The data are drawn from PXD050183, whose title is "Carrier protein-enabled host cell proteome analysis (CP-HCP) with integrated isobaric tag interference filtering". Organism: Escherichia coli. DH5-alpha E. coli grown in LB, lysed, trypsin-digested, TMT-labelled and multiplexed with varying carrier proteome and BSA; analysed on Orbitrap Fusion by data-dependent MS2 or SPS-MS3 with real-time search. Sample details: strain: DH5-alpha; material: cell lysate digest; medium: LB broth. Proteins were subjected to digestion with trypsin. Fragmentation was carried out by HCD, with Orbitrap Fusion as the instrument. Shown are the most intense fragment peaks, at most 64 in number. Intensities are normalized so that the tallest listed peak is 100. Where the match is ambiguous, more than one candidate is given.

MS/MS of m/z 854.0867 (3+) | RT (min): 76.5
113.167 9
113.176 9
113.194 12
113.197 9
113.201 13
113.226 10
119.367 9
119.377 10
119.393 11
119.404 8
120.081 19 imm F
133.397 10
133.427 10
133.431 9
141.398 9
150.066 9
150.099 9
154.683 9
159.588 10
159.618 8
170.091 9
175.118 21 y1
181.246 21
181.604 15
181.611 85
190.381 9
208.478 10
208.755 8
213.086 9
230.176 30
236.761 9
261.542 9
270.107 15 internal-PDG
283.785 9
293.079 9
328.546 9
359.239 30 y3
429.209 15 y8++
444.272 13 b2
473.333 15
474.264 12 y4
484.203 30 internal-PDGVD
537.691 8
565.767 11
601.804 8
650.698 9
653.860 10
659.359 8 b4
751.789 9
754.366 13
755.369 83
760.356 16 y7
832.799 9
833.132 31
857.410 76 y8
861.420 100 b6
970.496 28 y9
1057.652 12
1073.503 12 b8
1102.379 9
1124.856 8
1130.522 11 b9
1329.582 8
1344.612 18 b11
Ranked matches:
#1 (tmt)-VDTNSDPDGVDFVIPGNDDAIR - 99%
Monoisotopic mass: 2559.2292 Da
Mass error: +3.5 ppm
Matched intensity: 39%
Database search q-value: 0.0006
Source protein: Small ribosomal subunit protein uS2 (rpsB, P0A7V2)
Location: 187-208
Taxon: Escherichia coli
Precursor neutral mass: 2559.238 Da
Termini: one end was not made by the enzyme
Stretches of unproven order: V1-D2, T3-N4, S5-D6, P7-D8, V10-D11, F12-V13, G16-D18, A20-I21